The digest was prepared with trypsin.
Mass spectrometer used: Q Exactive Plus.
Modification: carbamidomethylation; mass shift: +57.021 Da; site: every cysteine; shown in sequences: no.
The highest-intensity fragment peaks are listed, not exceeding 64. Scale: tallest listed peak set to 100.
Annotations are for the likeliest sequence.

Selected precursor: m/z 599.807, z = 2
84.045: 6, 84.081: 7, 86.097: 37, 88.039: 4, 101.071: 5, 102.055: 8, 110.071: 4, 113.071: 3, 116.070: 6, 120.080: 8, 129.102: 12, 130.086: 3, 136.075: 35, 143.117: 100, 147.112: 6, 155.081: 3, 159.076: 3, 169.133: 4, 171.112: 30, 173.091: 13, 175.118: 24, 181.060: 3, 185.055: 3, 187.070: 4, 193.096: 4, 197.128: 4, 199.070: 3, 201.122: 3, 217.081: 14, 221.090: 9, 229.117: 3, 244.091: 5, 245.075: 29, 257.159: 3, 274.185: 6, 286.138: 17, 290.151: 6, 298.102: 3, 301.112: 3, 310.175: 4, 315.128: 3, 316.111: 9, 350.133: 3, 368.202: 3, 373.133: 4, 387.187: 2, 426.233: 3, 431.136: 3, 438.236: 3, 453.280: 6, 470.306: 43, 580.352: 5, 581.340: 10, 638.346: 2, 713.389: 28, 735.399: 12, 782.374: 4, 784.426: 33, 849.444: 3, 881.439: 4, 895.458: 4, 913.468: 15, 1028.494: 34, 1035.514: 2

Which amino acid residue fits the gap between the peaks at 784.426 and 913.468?
The difference is 129.042, which corresponds to glutamate (E), residue mass 129.043.

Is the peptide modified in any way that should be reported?
Modifications to report: none.

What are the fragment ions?
| m/z | ion |
|---|---|
| 84.045 | Imm-E-H2O |
| 86.097 | Imm-L/I |
| 88.039 | Imm-D |
| 101.071 | Imm-Q |
| 102.055 | Imm-E |
| 143.117 | a2 |
| 159.076 | AD-CO internal |
| 169.133 | PV-CO internal |
| 171.112 | b2 |
| 175.118 | y1 |
| 187.070 | AD internal |
| 197.128 | PV internal |
| 201.122 | ID-CO internal |
| 217.081 | DE-CO internal |
| 229.117 | ID internal |
| 244.091 | DQ internal |
| 245.075 | DE internal |
| 257.159 | y2-NH3 |
| 274.185 | y2 |
| 286.138 | b3 |
| 298.102 | DEA-H2O internal |
| 315.128 | ADQ internal |
| 316.111 | DEA internal |
| 431.136 | DEAD internal |
| 453.280 | y4-NH3 |
| 470.306 | y4 |
| 581.340 | y5-NH3 |
| 713.389 | y6 |
| 784.426 | y7 |
| 895.458 | y8-H2O |
| 913.468 | y8 |
| 1028.494 | y9 |

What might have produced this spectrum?
GIDEADQPVVR, 99%

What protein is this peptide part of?
Elongation factor G, mitochondrial (PHATRDRAFT_11189, B7FVU7), residues 319 to 329.

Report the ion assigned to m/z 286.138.
At m/z 286.138 the ion is b3, which denotes the first 3 residues (GID), charge 1+.

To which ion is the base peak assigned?
m/z: 143.117 | Ion: a2 | Description: the first 2 residues (GI), charge 1+, minus CO

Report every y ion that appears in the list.
y1, y2, y4, y6, y7, y8 and y9.